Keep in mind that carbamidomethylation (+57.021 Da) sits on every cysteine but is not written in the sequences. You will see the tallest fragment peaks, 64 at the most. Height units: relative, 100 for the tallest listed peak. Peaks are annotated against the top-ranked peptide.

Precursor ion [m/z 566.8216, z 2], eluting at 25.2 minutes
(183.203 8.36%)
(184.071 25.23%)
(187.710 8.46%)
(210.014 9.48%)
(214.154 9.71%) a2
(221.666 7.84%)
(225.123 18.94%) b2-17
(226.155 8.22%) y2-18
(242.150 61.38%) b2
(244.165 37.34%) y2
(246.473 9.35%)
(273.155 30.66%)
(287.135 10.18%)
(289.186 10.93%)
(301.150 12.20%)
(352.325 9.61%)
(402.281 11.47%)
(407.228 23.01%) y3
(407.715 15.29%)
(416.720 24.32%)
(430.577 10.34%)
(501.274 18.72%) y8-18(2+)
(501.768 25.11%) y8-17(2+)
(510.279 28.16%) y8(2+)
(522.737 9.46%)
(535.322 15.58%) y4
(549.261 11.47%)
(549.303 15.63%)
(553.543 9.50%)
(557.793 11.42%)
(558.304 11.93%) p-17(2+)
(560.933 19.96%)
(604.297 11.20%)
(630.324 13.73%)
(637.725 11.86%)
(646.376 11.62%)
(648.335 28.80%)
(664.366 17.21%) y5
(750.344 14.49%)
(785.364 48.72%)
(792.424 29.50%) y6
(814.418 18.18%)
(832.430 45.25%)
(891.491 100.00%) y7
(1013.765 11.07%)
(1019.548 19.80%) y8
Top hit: IQVQEKYPK
Reliability: firm
Modifications: none
Elemental formula: C52H85N13O15
Monoisotopic mass: 1131.6288 Da
Share of listed intensity explained: 46%
Cleavages seen: 7 of 8
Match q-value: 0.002
Protein match: Mitochondrial import receptor subunit-like protein (CTHT_0062880, G0SE88)
Position in protein: 596-604
Organism: Chaetomium thermophilum
Residues the ladder does not order: P8-K9

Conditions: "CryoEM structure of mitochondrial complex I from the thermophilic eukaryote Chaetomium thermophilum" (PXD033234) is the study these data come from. organism=Thermochaetoides thermophila. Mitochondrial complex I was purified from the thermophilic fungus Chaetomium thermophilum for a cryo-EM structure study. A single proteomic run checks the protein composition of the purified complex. The sample: material: purified mitochondrial complex I. For digestion, trypsin was used. For these measurements the instrument was Orbitrap Fusion Lumos and fragmentation was done by HCD.